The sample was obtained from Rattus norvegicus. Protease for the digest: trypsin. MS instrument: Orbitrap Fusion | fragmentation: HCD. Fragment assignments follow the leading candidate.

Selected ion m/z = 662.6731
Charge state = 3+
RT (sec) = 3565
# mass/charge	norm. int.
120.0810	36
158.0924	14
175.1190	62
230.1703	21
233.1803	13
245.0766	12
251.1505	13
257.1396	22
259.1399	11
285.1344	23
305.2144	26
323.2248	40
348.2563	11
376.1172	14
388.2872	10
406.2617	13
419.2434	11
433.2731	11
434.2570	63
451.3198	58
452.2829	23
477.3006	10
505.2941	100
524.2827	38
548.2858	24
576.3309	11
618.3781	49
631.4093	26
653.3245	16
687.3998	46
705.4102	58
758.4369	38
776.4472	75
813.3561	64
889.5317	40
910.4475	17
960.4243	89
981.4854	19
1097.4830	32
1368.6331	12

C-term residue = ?
That is arginine (R).

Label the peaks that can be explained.
immonium F 120.08, y1-NH3 158.09, y1 175.12, internal-LH 251.15, internal-HF-CO 257.14, y2-NH3 259.14, internal-HF 285.13, tag ion 305.21, a1 406.26, b1 434.26, a2 477.30, b2 505.29, y4 524.28, b3 618.38, y5 653.32, b4-H2O 687.40, b4 705.41, b5-H2O 758.44, b5 776.45, y6 813.36, b6 889.53, y7 960.42, y8 1097.48, y11 1368.63

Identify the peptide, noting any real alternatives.
1. [TMTpro]-EAISALHFC[Carbamidomethyl]ETFTR (confidence 0.99)

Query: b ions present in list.
b1, b2, b3, b4, b5 and b6.

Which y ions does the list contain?
y1, y4, y5, y6, y7, y8 and y11.

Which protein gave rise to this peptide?
Syntaxin-binding protein 5 (Stxbp5, Q9WU70), residues 793 to 806.